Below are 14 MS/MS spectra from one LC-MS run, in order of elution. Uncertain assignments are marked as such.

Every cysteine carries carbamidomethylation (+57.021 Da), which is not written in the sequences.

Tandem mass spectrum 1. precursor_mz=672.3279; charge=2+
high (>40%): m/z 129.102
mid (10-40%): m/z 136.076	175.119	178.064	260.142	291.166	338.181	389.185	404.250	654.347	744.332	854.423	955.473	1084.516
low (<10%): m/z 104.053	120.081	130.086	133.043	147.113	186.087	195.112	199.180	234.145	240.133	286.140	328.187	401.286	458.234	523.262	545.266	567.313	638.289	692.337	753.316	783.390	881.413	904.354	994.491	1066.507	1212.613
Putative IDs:
1. MKETAESYLGSK	99%
Protein: Putative heat shock protein 70 (Hsp70) (A0A3Q0KK62)
Explained peaks: 129.102 is y1-H2O | 1084.516 is y10 | 955.473 is y9 | 291.166 is y3 | 136.076 is imm. Y | 404.250 is y4 | 854.423 is y8 | 654.347 is y6 | 389.185 is b3 | 260.142 is b2 | 104.053 is imm. M | 1212.613 is y11 | 147.113 is y1 | 1066.507 is y10-H2O | 783.390 is y7 | 234.145 is y2 | 567.313 is y5 | 130.086 is y1-NH3

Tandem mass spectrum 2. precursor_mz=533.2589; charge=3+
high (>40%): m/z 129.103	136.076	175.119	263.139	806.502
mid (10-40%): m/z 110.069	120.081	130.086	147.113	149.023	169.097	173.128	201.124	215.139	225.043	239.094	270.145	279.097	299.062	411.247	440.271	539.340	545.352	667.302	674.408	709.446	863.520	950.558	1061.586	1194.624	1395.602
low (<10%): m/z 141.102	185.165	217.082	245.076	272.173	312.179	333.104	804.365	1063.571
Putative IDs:
1. (-17.03)-QEYDESGPGIVHRK	99%
Explained peaks: 136.076 is imm. Y | 806.502 is y7 | 129.103 is y1-H2O | 110.069 is imm. H | 539.340 is y4 | 863.520 is y8 | 950.558 is y9 | 147.113 is y1 | 709.446 is y6 | 440.271 is y3 | 130.086 is y1-NH3 | 1061.586 is y10-H2O | 279.097 is internal-YD | 1194.624 is y11 | 217.082 is internal-ES | 245.076 is internal-DE

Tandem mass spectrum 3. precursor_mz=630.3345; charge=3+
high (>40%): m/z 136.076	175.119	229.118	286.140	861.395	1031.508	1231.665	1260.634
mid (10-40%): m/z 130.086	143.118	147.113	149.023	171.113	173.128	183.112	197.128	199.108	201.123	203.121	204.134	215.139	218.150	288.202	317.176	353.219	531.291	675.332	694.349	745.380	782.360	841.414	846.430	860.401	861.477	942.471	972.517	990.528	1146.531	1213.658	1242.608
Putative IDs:
1. RPIAQWHTLQPMPEKG	60%
Explained peaks: 1231.665 is b10 | 175.119 is b3-H2O^2 | 990.528 is b8 | 1213.658 is b10-H2O | 972.517 is b8-H2O | 204.134 is y2

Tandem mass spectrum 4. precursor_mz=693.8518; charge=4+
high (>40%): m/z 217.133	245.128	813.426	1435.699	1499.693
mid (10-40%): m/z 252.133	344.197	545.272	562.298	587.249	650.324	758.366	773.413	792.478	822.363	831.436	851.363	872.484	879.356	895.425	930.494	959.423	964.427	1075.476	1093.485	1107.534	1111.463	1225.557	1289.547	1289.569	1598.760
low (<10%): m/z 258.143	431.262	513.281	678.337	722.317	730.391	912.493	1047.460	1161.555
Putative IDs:
1. KVGYNPATVPFVPISGWHGDNM(+15.99)IEK	90%
Explained peaks: 1499.693 is y13 | 1435.699 is y13-CH4SO | 813.426 is b8-H2O | 562.298 is b5 | 1225.557 is y11-CH4SO | 930.494 is b9 | 831.436 is b8 | 545.272 is b5-NH3 | 959.423 is y8 | 895.425 is y8-CH4SO | 1289.547 is y11 | 758.366 is y7-CH4SO | 822.363 is y7 | 344.197 is internal-VPF | 1598.760 is y14 | 650.324 is y5 | 730.391 is b7 | 678.337 is internal-PISGWH | 912.493 is b9-H2O | 258.143 is y2-H2O

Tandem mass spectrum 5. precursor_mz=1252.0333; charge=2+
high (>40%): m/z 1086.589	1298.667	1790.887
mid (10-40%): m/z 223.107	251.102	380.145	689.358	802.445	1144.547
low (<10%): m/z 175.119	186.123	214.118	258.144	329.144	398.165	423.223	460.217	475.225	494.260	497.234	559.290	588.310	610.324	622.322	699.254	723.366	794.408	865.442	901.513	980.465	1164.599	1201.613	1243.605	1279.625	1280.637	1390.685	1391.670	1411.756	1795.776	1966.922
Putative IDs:
1. NVDM(+15.99)SEEM(+15.99)QQDAIDAATQAFEK	90%
Protein: Dynein light chain (A0A5K4F7F9)
Explained peaks: 980.465 is y9 | 723.366 is y6 | 494.260 is y4 | 865.442 is y8 | 214.118 is b2 | 423.223 is y3 | 186.123 is a2 | 794.408 is y7 | 622.322 is y5 | 1164.599 is y11 | 329.144 is b3 | 1279.625 is y12 | 258.144 is y2-H2O

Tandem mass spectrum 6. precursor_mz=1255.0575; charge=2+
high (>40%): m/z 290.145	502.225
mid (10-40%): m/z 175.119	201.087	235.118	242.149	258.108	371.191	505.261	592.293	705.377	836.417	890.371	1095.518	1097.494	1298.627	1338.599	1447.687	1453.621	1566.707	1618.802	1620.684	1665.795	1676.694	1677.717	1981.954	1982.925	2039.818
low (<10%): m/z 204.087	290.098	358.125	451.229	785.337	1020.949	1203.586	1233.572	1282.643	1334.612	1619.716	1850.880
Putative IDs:
1. IQEVPHEGPMCDLLWSDPDDR	90%
Protein: Serine/threonine-protein phosphatase (C1LZY9)
Explained peaks: 502.225 is y4 | 290.145 is y2 | 175.119 is y1 | 371.191 is b3 | 242.149 is b2 | 890.371 is y7 | 1676.694 is y14

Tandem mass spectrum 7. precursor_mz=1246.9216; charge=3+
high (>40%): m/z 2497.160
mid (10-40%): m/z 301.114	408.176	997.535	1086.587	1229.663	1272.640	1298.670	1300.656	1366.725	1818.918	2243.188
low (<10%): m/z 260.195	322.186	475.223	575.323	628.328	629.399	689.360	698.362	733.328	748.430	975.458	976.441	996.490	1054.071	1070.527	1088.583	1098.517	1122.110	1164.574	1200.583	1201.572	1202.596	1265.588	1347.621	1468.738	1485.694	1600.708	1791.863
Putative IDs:
1. NADM(+15.99)SEEM(+15.99)QEDAIHIAAGAIDKHDLEKDIAANIK	60%
Explained peaks: 2243.188 is y21 | 1229.663 is y11 | 301.114 is b3 | 1366.725 is y12 | 1122.110 is y21^2 | 260.195 is y2 | 629.399 is y6

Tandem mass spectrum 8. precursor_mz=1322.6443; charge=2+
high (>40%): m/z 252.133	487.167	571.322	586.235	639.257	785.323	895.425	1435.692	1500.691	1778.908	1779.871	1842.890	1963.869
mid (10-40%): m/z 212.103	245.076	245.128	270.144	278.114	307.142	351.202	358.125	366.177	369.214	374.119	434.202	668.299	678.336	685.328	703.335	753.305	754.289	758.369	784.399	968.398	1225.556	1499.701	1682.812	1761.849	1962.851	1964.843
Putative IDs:
1. VGYNPATVPFVPISGWHGDNM(+15.99)IEK	60%
Explained peaks: 1435.692 is y13-CH4SO | 895.425 is y8-CH4SO | 1842.890 is y16 | 685.328 is b7-H2O | 434.202 is b4 | 1499.701 is y13 | 1225.556 is y11-CH4SO | 784.399 is b8-H2O | 758.369 is y7-CH4SO | 703.335 is b7

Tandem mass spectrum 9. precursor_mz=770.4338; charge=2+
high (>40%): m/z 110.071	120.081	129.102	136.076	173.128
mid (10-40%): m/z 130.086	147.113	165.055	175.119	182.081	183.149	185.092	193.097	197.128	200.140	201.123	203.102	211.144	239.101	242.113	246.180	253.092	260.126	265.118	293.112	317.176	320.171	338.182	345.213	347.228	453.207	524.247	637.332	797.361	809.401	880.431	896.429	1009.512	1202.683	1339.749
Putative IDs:
1. SLHDALCVLALTVK	99%
Protein: T-complex protein 1 subunit beta (G4VQK1)
Explained peaks: 110.071 is imm. H | 173.128 is a2 | 129.102 is y1-H2O | 147.113 is y1 | 253.092 is internal-HD | 896.429 is b8 | 130.086 is y1-NH3 | 320.171 is b3-H2O | 797.361 is b7 | 453.207 is b4 | 347.228 is y3 | 338.182 is b3 | 201.123 is b2 | 524.247 is b5 | 1009.512 is b9 | 1339.749 is y12 | 246.180 is y2 | 637.332 is b6 | 1202.683 is y11

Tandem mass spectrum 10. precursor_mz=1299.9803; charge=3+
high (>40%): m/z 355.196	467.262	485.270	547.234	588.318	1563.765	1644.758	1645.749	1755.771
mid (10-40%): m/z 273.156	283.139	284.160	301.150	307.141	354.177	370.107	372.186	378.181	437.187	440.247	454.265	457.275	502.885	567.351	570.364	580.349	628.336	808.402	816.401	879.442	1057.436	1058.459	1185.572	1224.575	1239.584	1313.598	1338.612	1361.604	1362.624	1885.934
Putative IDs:
1. ALSGGVLPVSAVLADDSVM(+15.99)LTIQPGEHGSTYGGNPLACK	60%
Explained peaks: 1645.749 is y16 13C | 1644.758 is y16 | 485.270 is b6 | 355.196 is internal-PVSA | 467.262 is b6-H2O | 1755.771 is y17-NH3 | 588.318 is y5 | 457.275 is a6 | 1361.604 is y13 | 454.265 is internal-PVSAV | 1224.575 is y12 | 301.150 is internal-SGGV | 567.351 is internal-PVSAVL | 307.141 is y2 | 440.247 is internal-TIQP | 816.401 is y8 | 283.139 is internal-QPG | 378.181 is y3 | 580.349 is b7-H2O | 284.160 is internal-PVS

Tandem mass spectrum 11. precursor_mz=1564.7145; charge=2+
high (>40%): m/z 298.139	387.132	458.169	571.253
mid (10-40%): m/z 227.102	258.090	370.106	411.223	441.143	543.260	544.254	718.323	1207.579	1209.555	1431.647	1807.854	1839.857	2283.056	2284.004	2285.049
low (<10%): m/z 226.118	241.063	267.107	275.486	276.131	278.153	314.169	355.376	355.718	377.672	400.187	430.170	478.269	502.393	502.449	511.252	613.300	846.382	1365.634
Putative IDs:
1. CPEALFQPSFLGMESAGVHETTFNSIMK	90%
Protein: Actin-2 (P53471)
Explained peaks: 458.169 is b4 | 387.132 is b3 | 298.139 is internal-PEA | 571.253 is b5 | 543.260 is a5 | 2283.056 is y21 | 258.090 is b2 | 718.323 is b6 | 227.102 is internal-PE | 1207.579 is y10 | 411.223 is internal-PEAL | 846.382 is b7 | 478.269 is y4 | 314.169 is internal-EAL | 278.153 is y2 | 267.107 is internal-HE | 226.118 is internal-QP

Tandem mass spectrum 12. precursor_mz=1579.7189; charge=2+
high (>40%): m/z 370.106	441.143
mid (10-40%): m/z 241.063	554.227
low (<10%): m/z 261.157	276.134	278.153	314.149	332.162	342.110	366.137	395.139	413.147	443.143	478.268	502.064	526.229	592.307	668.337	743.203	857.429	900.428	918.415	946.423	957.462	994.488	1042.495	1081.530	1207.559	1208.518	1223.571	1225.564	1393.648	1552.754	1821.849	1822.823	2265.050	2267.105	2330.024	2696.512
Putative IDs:
1. CPEALFQPSFLGMEASGIHETTYNSIMK	60%
Explained peaks: 1223.571 is y10 | 1822.823 is b17 | 278.153 is y2 | 592.307 is y5 | 957.462 is y8 | 478.268 is y4

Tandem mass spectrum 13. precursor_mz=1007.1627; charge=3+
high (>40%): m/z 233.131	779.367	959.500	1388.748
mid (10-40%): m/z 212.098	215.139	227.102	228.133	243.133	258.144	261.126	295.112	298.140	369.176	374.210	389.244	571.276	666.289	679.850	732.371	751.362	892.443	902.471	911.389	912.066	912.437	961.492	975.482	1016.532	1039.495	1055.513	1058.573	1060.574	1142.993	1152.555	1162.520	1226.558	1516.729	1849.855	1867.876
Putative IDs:
1. M(+15.99)IINGELDHIPEAAFFM(+15.99)VGGIEDVLEK	90%
Protein: ATP synthase subunit beta (A0A3Q0KEM2)
Explained peaks: 959.500 is y9 | 233.131 is a2 | 1039.495 is b9 | 261.126 is b2 | 228.133 is internal-IN | 374.210 is b3 | 389.244 is y3 | 258.144 is y2-H2O | 1152.555 is b10 | 215.139 is internal-EL-CO | 298.140 is internal-PEA | 732.371 is y6 | 295.112 is internal-FM(+15.99) | 975.482 is b9-CH4SO | 1058.573 is y10 | 369.176 is internal-PEAA | 227.102 is internal-PE | 902.471 is y8 | 243.133 is internal-EL

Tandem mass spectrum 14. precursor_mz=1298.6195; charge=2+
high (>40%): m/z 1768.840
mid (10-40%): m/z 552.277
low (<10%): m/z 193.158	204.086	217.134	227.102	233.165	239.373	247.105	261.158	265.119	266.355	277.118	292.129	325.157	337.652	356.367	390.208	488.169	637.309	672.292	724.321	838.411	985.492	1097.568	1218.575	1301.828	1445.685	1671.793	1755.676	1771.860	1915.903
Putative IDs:
1. LFEYGAFPPEANYLFLGDYVDR	90%
Protein: Serine/threonine-protein phosphatase (Q3ZFF5)
Explained peaks: 1768.840 is y15 | 552.277 is y4 | 1671.793 is y14 | 1915.903 is y16 | 724.321 is y6 | 261.158 is b2 | 233.165 is a2 | 1097.568 is y9 | 292.129 is internal-YGA | 1445.685 is y12 | 277.118 is internal-FE | 672.292 is internal-PPEANY | 390.208 is b3 | 227.102 is internal-PE

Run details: Sample source (organism): Schistosoma mansoni. Sample details: material: male posterior third (back end); time: adult, 45 days after mouse infection; sex: male. The peptides come from proteins digested with trypsin.